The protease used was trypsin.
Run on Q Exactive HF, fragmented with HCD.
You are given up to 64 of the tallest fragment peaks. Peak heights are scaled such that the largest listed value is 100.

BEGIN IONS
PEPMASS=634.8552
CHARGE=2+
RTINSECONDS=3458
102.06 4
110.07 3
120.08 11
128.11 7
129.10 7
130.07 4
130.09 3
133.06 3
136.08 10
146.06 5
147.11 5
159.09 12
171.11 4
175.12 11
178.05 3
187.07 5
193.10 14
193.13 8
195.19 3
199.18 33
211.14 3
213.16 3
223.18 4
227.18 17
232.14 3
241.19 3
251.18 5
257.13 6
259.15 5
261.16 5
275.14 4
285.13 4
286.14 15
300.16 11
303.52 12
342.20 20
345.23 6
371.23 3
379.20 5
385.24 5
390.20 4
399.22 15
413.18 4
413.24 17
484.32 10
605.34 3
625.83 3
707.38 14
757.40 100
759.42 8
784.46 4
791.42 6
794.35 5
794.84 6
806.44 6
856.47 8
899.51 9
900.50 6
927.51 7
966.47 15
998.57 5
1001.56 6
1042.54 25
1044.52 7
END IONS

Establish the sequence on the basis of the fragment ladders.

The 2+ precursor ion, m/z 634.8552, has neutral mass 1267.696 Da.

The y series is read from the C-terminus and starts from water plus a proton (19.018):
y1 175.12: +156.10 = R
y2 232.14: +57.02 = G
y3 345.23: +113.09 = L/I
y? 757.40: +412.17 = residues not identified by this step
y? 856.47: +99.07 = V
y? 927.51: +71.04 = A
y? 1042.54: +115.03 = D
MH+ exceeds the last y ion by 226.16, corresponding to maybe L/I + L/I

From the N-terminus, the b series, with one proton (1.007) as its origin:
b2 227.18: +226.17 = maybe L/I + L/I
b3 342.20: +115.02 = D
b4 413.24: +71.04 = A

Sequence with mass gaps: [226.17]DAV[412.17]LGR. I and L are not distinguished.

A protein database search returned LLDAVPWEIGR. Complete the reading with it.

The gap of 226.17 is LL, calculated 226.168.
The gap of 412.17 is PWE, calculated 412.175.
Peptide mass: 1267.692 Da (calculated).

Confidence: 0.99
Assignments: immonium E (102.06) | immonium W (159.09) | int. AV (171.11) | y1 (175.12) | int. DA (187.07) | a2 (199.18) | b2 (227.18) | y2 (232.14) | int. DAV (286.14) | int. LDA (300.16) | b3 (342.20) | y3 (345.23) | y6(2+) (379.20) | a4 (385.24) | int. LDAV (399.22) | int. PWE (413.18) | b4 (413.24) | y6 (757.40) | y7 (856.47) | y8 (927.51) | y9 (1042.54)